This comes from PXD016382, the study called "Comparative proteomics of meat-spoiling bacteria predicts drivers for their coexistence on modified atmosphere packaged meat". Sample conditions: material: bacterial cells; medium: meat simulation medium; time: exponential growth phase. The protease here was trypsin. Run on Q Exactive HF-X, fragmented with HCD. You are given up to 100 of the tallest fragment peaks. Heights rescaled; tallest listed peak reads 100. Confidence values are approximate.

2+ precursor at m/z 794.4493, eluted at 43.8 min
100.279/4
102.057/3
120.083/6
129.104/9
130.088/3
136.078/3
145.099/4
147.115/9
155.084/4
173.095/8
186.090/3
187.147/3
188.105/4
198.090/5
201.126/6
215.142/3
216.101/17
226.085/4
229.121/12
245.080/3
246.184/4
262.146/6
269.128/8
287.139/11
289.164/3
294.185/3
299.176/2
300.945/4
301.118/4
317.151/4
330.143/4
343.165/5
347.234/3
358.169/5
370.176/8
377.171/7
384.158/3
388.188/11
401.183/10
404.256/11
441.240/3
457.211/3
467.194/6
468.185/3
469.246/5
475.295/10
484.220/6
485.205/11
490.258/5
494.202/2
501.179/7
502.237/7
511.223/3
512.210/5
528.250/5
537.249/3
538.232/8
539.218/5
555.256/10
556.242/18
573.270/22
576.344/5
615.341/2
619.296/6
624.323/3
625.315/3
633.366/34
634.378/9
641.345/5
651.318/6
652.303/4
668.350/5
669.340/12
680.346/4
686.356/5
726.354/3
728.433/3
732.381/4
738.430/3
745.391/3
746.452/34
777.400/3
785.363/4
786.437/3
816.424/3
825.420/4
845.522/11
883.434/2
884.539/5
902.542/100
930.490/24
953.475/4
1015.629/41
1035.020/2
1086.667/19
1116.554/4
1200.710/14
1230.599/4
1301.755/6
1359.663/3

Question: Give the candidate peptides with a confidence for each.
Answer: ATNTNAIGVIGTAGTVK [99%]

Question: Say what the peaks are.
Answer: 147.115 -> y1 +K, 246.184 -> y2 +V, 347.234 -> y3 +T, 404.256 -> y4 +G, 475.295 -> y5 +A, 576.344 -> y6 +T, 633.366 -> y7 +G, 746.452 -> y8 +I, 845.522 -> y9 +V, 902.542 -> y10 +G, 1015.629 -> y11 +I, 1086.667 -> y12 +A, 1200.710 -> y13 +N, 1301.755 -> y14 +T, 173.095 -> b2 +AT, 287.139 -> b3 +N, 388.188 -> b4 +T, 502.237 -> b5 +N, 573.270 -> b6 +A, 686.356 -> b7 +I, 129.104 -> y1-H2O, 130.088 -> y1-NH3, 884.539 -> y10-H2O, 155.084 -> b2-H2O, 269.128 -> b3-H2O, 370.176 -> b4-H2O, 484.220 -> b5-H2O, 485.205 -> b5-NH3, 555.256 -> b6-H2O, 556.242 -> b6-NH3, 668.350 -> b7-H2O, 726.354 -> b8-NH3, 825.420 -> b9-NH3, 145.099 -> a2, 186.090 -> int(NA), 188.105 -> int(TN-CO), 198.090 -> int(TN-H2O), 201.126 -> int(TV), 216.101 -> int(TN), 299.176 -> int(NAI), 317.151 -> int(TNT), 330.143 -> int(NTN), 401.183 -> int(NTNA)

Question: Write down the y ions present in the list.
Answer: y1, y2, y3, y4, y5, y6, y7, y8, y9, y10, y11, y12, y13 and y14.